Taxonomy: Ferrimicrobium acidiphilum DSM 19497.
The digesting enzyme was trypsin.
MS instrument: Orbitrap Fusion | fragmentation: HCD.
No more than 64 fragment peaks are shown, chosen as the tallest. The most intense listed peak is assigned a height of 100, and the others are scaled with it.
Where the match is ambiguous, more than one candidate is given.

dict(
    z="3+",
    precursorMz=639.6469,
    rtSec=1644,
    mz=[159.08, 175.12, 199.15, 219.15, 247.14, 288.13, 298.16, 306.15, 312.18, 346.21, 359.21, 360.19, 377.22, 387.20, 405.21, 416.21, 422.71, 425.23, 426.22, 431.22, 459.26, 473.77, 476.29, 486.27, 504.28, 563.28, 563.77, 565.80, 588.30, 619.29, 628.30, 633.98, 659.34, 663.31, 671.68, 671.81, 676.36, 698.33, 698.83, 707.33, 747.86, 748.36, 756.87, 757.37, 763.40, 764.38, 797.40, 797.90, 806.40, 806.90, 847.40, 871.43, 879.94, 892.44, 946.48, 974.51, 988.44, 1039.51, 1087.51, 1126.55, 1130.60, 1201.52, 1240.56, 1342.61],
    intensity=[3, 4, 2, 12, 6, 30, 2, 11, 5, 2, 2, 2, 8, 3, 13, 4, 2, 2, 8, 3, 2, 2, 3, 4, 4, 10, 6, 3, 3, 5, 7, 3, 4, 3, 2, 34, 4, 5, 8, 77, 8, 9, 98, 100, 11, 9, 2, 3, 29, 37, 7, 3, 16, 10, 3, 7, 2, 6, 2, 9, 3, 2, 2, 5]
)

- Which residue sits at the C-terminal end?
  It is arginine (R).

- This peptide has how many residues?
  The peptide has 17 residues.

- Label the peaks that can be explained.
  175.12 y1 +R, 312.18 y2 +H, 426.22 y3 +N, 563.28 y4 +H, 676.36 y5 +L, 763.40 y6 +S, 892.44 y7 +E, 1039.51 y8 +F, 1126.55 y9 +S, 563.77 y9++, 628.30 y10++ +E, 1342.61 y11 +S, 671.81 y11++, 707.33 y12++ +A, 756.87 y13++ +V, 806.40 y14++ +V, 879.94 y15++ +F, 159.08 b2 +GT, 306.15 b3 +F, 405.21 b4 +V, 504.28 b5 +V, 659.34 y5-NH3, 619.29 y10-H2O++, 663.31 y11-NH3++, 698.33 y12-H2O++, 747.86 y13-H2O++, 748.36 y13-NH3++, 797.40 y14-H2O++, 288.13 b3-H2O, 387.20 b4-H2O, 486.27 b5-H2O, 377.22 a4, 476.29 a5, 199.15 int. VV, 219.15 int. FV-CO, 247.14 int. FV, 346.21 int. FVV, 698.83 y12-H2O++ 13C, 757.37 y13++ 13C, 797.90 y14-H2O++ 13C, 806.90 y14++ 13C

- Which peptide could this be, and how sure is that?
  GTFVVASESFESLHNHR
ID confidence: confident, 99%
Not ruled out: nothing close